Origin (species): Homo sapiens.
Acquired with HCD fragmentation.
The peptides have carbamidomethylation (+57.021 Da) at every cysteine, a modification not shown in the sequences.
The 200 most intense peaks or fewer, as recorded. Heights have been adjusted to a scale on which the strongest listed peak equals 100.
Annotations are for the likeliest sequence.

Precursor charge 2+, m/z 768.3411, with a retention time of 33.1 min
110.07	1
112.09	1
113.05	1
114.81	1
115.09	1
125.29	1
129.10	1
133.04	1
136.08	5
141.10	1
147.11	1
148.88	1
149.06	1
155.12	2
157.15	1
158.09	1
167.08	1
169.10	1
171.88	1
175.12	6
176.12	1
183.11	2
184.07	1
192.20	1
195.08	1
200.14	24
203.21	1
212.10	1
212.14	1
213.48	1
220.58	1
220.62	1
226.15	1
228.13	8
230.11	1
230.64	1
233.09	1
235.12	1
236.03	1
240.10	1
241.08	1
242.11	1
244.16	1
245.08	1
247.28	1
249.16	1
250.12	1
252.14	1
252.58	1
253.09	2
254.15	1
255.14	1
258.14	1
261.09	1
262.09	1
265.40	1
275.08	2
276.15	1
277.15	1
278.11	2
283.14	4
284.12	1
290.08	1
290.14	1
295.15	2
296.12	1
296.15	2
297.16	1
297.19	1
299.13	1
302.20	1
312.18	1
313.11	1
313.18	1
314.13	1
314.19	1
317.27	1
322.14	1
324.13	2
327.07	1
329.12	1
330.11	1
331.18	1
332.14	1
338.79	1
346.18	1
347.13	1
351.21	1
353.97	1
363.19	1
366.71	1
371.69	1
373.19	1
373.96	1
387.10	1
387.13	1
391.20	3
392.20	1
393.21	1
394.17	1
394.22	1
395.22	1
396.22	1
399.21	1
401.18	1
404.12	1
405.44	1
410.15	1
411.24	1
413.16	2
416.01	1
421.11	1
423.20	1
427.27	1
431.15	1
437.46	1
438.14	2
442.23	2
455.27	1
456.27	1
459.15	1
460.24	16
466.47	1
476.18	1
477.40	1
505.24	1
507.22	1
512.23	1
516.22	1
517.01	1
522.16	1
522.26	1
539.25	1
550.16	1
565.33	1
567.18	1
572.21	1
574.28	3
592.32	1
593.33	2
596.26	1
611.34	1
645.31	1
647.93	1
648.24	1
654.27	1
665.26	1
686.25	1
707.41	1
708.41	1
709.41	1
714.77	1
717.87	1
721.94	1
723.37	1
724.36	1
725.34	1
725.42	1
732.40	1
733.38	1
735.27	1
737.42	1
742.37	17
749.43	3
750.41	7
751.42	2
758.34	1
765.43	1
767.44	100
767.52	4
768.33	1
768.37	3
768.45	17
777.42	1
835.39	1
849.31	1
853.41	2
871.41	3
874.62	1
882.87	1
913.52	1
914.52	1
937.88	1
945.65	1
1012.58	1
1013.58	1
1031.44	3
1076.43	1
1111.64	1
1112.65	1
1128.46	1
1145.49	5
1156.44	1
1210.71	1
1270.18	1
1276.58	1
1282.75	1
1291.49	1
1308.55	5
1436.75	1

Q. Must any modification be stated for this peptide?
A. Negative.

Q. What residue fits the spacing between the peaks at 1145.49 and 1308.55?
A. The gap is 163.06, which matches tyrosine (Y), residue mass 163.06.

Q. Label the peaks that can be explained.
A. 147.11 (y1), 276.15 (y2), 363.19 (y3), 460.24 (y4), 574.28 (y5), 645.31 (y6), 742.37 (y7), 371.69 (y7++), 871.41 (y8), 1031.44 (y9), 516.22 (y9++), 1145.49 (y10), 1308.55 (y11), 228.13 (b2), 391.20 (b3), 505.24 (b4), 665.26 (b5), 129.10 (y1-H2O), 258.14 (y2-H2O), 442.23 (y4-H2O), 724.36 (y7-H2O), 725.34 (y7-NH3), 853.41 (y8-H2O), 507.22 (y9-H2O++), 1128.46 (y10-NH3), 373.19 (b3-H2O), 648.24 (b5-NH3), 200.14 (a2), 141.10 (internal PA-CO), 169.10 (internal PA), 212.10 (internal NP), 249.16 (internal IY-CO), 250.12 (internal YN-CO), 262.09 (internal CE-CO), 275.08 (internal NC), 277.15 (internal IY), 278.11 (internal YN), 283.14 (internal PAN), 290.08 (internal CE), 296.12 (internal PSE-H2O), 299.13 (internal NPS), 314.13 (internal PSE), 387.13 (internal CEP), 404.12 (internal NCE), 438.14 (internal YNC), 567.18 (internal YNCE), 596.26 (internal PANPSE), 133.04 (immonium C(cam)), 136.08 (immonium Y), 392.20 (b3 M+1)

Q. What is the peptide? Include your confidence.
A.
  NIYNCEPANPSEK - high

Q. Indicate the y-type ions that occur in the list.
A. y1, y2, y3, y4, y5, y6, y7, y8, y9, y10 and y11.